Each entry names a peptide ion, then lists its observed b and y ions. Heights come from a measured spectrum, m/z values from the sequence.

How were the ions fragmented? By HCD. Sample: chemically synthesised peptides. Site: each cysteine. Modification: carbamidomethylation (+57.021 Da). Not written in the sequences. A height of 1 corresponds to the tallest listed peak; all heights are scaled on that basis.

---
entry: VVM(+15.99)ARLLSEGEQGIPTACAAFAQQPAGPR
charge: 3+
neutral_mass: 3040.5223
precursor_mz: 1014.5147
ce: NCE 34
mzs: [175.119,199.144,272.172,329.193,497.283,625.342,665.345,693.856,753.400,771.878,799.486,824.437,886.518,971.506,1042.543,1113.580,1201.625,1273.611,1344.648,1386.705,1445.695,1499.789,1542.748]
intensities: [0.203,0.079,0.070,0.095,0.570,0.160,0.091,0.296,0.228,0.148,0.207,0.408,0.067,0.393,0.379,0.345,0.181,0.303,0.183,0.302,0.099,0.325,1.000]
label: ["y1","b2","y2","y3","y5","y6","b12^2","b13^2","y7","y15^2","b7","y8","b8","y9","y10","y11","b11","y12","y13","b13","y14","b14","y15"]

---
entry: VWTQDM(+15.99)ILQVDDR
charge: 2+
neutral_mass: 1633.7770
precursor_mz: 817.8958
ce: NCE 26
mzs: [175.119,286.155,290.146,387.203,405.173,504.241,632.300,675.322,745.384,768.362,858.468,1005.503,1120.530,1248.589,1349.637]
intensities: [0.098,0.681,0.323,0.217,0.577,0.519,0.721,0.618,1.000,0.348,0.362,0.269,0.417,0.348,0.636]
label: ["y1","b2","y2","b3","y3","y4","y5","y11^2","y6","y12^2","y7","y8","y9","y10","y11"]

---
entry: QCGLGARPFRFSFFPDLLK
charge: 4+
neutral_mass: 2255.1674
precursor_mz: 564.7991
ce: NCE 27
mzs: [147.113,260.197,293.184,373.281,557.303,557.312,580.991,585.361,599.998,637.693,656.700,710.044,757.414,942.454,998.996]
intensities: [0.090,0.030,0.043,0.080,0.024,0.024,0.040,0.070,0.566,0.105,1.000,0.147,0.056,0.052,0.030]
label: ["y1","y2","y5^2","y3","y9^2","y13^3","y14^3","y5","y15^3","y16^3","y17^3","y18^3","y12^2","b16^2","b17^2"]

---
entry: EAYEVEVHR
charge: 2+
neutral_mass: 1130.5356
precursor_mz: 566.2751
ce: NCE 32
mzs: [175.119,201.087,270.648,312.178,320.182,364.150,384.704,411.246,466.235,493.193,501.754,540.289,592.261,639.357,721.304,768.400,931.463,957.431,1002.500]
intensities: [0.261,0.297,0.005,0.248,0.069,0.116,0.051,0.356,0.226,0.070,0.064,0.829,0.019,1.000,0.015,0.712,0.428,0.006,0.038]
label: ["y1","b2","y4^2","y2","y5^2","b3","y6^2","y3","y7^2","b4","y8^2","y4","b5","y5","b6","y6","y7","b8","y8"]